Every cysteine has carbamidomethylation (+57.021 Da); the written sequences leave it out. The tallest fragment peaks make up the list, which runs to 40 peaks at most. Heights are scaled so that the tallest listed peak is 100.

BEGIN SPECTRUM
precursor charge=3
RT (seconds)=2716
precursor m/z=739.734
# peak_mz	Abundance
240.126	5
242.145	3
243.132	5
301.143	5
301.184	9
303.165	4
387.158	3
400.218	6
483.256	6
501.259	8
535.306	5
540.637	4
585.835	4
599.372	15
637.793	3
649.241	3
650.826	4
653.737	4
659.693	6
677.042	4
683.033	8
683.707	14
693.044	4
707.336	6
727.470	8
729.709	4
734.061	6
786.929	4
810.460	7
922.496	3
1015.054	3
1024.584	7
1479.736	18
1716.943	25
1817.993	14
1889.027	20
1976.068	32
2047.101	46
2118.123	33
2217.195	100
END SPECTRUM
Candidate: VAASATPHAEILEEAKPILEK 0.45 / VAASATPHAEILEEAKPLLEK 0.45
Precursor neutral mass: 2216.180 Da
Annotation for the first candidate:
- y(5), 599.372
- y(6), 727.470
- y(14)^2, 810.460
- y(15), 1716.943
- y(16), 1817.993
- y(17), 1889.027
- y(18), 1976.068
- y(19), 2047.101
- y(19)^3, 683.033
- y(20), 2118.123
- b(5), 400.218
- b(6), 501.259
- y(19)-18^2, 1015.054
- b(6)-18, 483.256
- precursor-17^3, 734.061
- precursor, 2217.195
- int. EI, 243.132

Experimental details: The protease used was trypsin.